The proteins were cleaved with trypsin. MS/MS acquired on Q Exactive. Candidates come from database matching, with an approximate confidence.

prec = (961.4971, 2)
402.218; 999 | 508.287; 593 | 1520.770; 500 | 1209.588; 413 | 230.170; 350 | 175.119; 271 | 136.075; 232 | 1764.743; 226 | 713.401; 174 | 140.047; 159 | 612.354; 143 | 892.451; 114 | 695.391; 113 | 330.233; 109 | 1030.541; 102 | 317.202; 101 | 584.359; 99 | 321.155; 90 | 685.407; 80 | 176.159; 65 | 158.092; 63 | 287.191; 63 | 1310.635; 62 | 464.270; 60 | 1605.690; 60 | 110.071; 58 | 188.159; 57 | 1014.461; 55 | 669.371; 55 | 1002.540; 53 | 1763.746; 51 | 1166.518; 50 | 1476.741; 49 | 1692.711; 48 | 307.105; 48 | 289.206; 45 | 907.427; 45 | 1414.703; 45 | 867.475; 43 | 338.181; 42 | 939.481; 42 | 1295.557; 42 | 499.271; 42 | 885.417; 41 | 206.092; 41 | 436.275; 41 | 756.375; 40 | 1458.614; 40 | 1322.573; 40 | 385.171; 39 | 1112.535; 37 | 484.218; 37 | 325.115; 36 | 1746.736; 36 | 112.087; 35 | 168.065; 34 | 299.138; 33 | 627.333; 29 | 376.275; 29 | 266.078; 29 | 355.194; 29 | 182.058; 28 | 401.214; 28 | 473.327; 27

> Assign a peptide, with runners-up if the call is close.
1. [+229.1629]-GDPLTPGYPATDGIYR [0.99]

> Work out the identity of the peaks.
402.218: b2
508.287: y4
1520.770: y14
1209.588: y11
230.170: intact tag
175.119: y1
136.075: imm(Y)
713.401: b5
612.354: b4
892.451: y8
695.391: b5-H2O
1030.541: b8
584.359: a4
321.155: y2-NH3
685.407: a5
158.092: y1-NH3
287.191: b1
1310.635: y12
1002.540: a8
1414.703: b12
867.475: b7
338.181: y2
499.271: b3
385.171: int(PATD)
1112.535: y10
112.087: imm(R-NH3)

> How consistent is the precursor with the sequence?
With a calculated m/z of 961.4965, the error comes to +0.6 ppm.

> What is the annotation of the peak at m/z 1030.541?
The peak at m/z 1030.541 is the ion b8, which here means the first 8 residues (GDPLTPGY), charge 1+.